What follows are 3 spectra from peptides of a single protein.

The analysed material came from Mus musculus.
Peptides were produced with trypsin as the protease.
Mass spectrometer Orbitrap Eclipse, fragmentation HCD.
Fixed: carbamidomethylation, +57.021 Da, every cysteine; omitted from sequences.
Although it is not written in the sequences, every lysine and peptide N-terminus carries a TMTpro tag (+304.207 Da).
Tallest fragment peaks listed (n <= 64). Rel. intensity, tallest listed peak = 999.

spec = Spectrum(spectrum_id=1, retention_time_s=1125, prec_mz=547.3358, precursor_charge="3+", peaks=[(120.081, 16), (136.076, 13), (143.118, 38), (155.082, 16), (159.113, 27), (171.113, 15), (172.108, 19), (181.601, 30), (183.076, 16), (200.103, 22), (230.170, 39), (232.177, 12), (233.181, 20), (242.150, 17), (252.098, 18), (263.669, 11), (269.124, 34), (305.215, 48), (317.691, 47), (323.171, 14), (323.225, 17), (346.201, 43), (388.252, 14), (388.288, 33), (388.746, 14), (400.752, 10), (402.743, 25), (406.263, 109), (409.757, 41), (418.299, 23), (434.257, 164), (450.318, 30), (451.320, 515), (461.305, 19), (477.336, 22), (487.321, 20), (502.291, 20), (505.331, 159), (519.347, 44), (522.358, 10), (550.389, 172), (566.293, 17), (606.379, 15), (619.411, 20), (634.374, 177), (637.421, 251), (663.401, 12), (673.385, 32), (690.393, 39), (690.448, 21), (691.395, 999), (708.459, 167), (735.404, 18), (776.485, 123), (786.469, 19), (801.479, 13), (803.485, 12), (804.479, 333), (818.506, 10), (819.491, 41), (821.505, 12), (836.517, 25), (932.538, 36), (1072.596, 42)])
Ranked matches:
- TVEGIQASVK | very high
Identified fragments: 143.118 [internal GI-CO], 171.113 [internal GI], 172.108 [internal QA-CO], 200.103 [internal QA], 242.150 [internal IQ], 305.215 [tag ion], 406.263 [b1], 409.757 [y5-H2O++], 451.320 [y1], 477.336 [a2], 487.321 [b2-H2O], 505.331 [b2], 550.389 [y2], 606.379 [a3], 619.411 [y3-H2O], 634.374 [b3], 637.421 [y3], 663.401 [a4], 673.385 [b4-H2O], 690.448 [y4-H2O], 691.395 [b4], 708.459 [y4], 776.485 [a5], 786.469 [b5-H2O], 804.479 [b5], 818.506 [y5-H2O], 819.491 [y5-NH3], 836.517 [y5], 932.538 [b6], 1072.596 [b8-H2O]

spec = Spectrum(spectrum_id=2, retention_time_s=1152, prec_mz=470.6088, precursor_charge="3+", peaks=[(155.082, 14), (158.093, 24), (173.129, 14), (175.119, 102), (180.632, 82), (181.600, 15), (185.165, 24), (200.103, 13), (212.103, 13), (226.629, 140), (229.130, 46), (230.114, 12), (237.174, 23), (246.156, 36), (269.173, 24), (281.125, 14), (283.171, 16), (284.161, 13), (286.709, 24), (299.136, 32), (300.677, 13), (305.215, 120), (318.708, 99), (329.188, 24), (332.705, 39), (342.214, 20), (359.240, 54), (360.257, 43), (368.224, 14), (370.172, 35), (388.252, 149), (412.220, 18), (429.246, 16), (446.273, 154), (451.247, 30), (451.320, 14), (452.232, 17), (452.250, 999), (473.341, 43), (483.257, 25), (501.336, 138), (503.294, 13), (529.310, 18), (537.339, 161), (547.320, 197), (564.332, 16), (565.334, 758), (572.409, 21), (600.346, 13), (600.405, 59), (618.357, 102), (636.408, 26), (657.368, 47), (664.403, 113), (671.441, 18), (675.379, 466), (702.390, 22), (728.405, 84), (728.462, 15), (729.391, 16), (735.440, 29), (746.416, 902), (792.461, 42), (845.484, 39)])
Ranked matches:
- M[+15.9949]LVAGATSIAR | very high
Identified fragments: 158.093 [y1-NH3], 175.119 [y1], 200.103 [internal AGA], 212.103 [internal GAT-H2O], 229.130 [y2-NH3], 230.114 [internal GAT], 246.156 [y2], 300.677 [y6-H2O++], 305.215 [tag ion], 329.188 [y7-H2O++], 342.214 [y3-NH3], 359.240 [y3], 429.246 [y4-NH3], 446.273 [y4], 452.250 [b1], 501.336 [b2-CH4SO], 529.310 [y5-H2O], 537.339 [a2], 547.320 [y5], 565.334 [b2], 600.346 [y6-H2O], 600.405 [b3-CH4SO], 618.357 [y6], 636.408 [a3], 657.368 [y7-H2O], 664.403 [b3], 671.441 [b4-CH4SO], 675.379 [y7], 728.405 [y8-H2O], 728.462 [b5-CH4SO], 729.391 [y8-NH3], 735.440 [b4], 746.416 [y8], 792.461 [b5], 845.484 [y9]

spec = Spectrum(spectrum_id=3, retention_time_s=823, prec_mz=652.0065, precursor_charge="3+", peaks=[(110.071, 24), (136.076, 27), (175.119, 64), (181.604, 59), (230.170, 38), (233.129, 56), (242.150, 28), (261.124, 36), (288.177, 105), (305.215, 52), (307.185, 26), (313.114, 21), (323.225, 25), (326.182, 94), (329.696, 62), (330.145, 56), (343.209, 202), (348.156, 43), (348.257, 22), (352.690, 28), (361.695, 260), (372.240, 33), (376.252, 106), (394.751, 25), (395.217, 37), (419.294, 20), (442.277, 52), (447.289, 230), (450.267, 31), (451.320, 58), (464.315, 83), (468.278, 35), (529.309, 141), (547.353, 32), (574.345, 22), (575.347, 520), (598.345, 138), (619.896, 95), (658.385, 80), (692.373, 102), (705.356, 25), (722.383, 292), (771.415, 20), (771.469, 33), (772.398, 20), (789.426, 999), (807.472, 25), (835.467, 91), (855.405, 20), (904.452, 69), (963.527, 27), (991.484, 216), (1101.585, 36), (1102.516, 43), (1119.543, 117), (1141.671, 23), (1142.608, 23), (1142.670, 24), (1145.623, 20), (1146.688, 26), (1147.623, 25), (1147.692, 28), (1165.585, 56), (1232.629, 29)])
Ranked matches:
- AAQM[+15.9949]LQSDPYSVPAR | very high
Identified fragments: 136.076 [immonium Y], 175.119 [y1], 233.129 [internal PY-CO], 242.150 [internal LQ], 261.124 [internal PY], 305.215 [tag ion], 326.182 [y3-NH3], 330.145 [internal PYS-H2O], 343.209 [y3], 348.156 [internal PYS], 348.257 [a1], 376.252 [b1], 395.217 [y7++], 419.294 [a2], 442.277 [y4], 447.289 [b2], 529.309 [y5], 547.353 [a3], 575.347 [b3], 658.385 [b4-CH4SO], 692.373 [y6], 705.356 [b4-NH3], 722.383 [b4], 771.415 [y7-H2O], 771.469 [b5-CH4SO], 772.398 [y7-NH3], 789.426 [y7], 807.472 [a5], 835.467 [b5], 904.452 [y8], 963.527 [b6], 991.484 [y9], 1101.585 [b8-CH4SO], 1102.516 [y10-NH3], 1119.543 [y10], 1165.585 [b8], 1232.629 [y11]

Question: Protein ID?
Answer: Vinculin (Vcl, Q64727).

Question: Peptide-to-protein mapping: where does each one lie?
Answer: AAQMLQSDPYSVPAR (91-105), TVEGIQASVK (657-666), MLVAGATSIAR (748-758).

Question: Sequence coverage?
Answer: 36 of 1066 amino acid residues (3%).